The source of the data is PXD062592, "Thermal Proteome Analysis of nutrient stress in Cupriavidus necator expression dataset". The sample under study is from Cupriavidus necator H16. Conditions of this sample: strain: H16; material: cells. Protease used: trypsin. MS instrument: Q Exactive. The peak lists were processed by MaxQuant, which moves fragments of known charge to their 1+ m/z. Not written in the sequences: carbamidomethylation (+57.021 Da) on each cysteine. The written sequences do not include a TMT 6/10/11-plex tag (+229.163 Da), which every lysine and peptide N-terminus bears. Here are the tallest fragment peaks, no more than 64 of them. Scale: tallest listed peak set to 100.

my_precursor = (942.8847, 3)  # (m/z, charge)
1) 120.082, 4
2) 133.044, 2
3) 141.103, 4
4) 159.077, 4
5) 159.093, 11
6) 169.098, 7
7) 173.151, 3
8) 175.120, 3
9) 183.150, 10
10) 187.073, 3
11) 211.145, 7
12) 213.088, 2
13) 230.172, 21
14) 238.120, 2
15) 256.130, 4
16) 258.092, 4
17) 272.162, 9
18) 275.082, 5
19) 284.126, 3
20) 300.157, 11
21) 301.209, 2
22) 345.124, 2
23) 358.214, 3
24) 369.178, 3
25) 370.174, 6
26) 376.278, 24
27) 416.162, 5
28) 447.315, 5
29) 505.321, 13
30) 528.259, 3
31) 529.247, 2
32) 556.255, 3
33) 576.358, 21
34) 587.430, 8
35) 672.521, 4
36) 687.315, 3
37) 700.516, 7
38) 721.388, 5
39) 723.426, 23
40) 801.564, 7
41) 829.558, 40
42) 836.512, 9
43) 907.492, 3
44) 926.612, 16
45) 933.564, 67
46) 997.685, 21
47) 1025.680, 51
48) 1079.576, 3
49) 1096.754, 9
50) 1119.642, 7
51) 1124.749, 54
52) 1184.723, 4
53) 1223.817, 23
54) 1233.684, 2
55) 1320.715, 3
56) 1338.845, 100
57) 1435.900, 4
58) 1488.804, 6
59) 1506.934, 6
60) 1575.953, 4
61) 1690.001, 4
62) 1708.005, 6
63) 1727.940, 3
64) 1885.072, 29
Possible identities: {"KLEPVVVDPASNWPLFAEK": "high"}
Modifications: only the fixed ones | Formula: C125[13C]12H215N26[15N]3O34 | Error: +0.8 ppm | Intensity explained: 85% | Bonds covered: 18 of 18 | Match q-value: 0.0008 | Observed mass: 2825.632 Da | Stretches of unproven order: none
Ion assignments: imm F = 120.082, int(PA-CO) = 141.103, int(AS) = 159.077, imm W = 159.093, int(PA) = 169.098, int(PL-CO) = 183.150, int(PL) = 211.145, int(DP) = 213.088, cleaved tag = 230.172, int(PAS-H2O) = 238.120, int(PAS) = 256.130, int(DPA) = 284.126, int(PLF) = 358.214, int(PASN) = 370.174, y1 = 376.278, y2 = 505.321, int(PASNW) = 556.255, y3 = 576.358, b1 = 587.430, a2 = 672.521, b2 = 700.516, y4 = 723.426, a3 = 801.564, b3 = 829.558, y5 = 836.512, b4 = 926.612, y6 = 933.564, a5 = 997.685, b5 = 1025.680, a6 = 1096.754, y7 = 1119.642, b6 = 1124.749, b7 = 1223.817, y8 = 1233.684, y9 = 1320.715, b8 = 1338.845, b9 = 1435.900, y11 = 1488.804, b10 = 1506.934, b11-H2O = 1575.953, b12-H2O = 1690.001, b12 = 1708.005